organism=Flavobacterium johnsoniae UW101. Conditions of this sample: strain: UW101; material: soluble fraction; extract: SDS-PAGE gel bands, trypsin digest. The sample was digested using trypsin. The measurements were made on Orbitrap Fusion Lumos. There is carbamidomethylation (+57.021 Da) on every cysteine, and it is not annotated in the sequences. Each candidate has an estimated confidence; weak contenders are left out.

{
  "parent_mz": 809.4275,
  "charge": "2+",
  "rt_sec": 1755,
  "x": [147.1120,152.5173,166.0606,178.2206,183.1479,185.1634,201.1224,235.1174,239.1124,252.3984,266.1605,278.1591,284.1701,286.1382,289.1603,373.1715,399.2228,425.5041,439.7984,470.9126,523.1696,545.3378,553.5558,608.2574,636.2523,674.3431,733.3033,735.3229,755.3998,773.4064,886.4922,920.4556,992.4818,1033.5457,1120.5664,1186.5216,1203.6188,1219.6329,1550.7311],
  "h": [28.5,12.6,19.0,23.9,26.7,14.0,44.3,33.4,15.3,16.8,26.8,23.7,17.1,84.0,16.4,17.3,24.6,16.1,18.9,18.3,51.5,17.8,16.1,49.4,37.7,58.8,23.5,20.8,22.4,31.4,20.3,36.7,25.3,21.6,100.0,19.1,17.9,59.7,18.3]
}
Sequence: GDIIVSINNERPYK - 0.90
Molecular formula: C71H116N20O23
Calculated mass: 1616.8522 Da
Precursor error: -7.3 ppm
Bond coverage: 6 of 13
Source protein: PDZ/DHR/GLGF domain protein (Fjoh_2272, A5FHL4)
Residues: 392-405
Species: Flavobacterium johnsoniae
Precursor neutral mass: 1616.840 Da
Fragment assignments: y1 147.1120, b3 286.1382, b4 399.2228, y7 920.4556, y8 1033.5457, y9 1120.5664, y10 1219.6329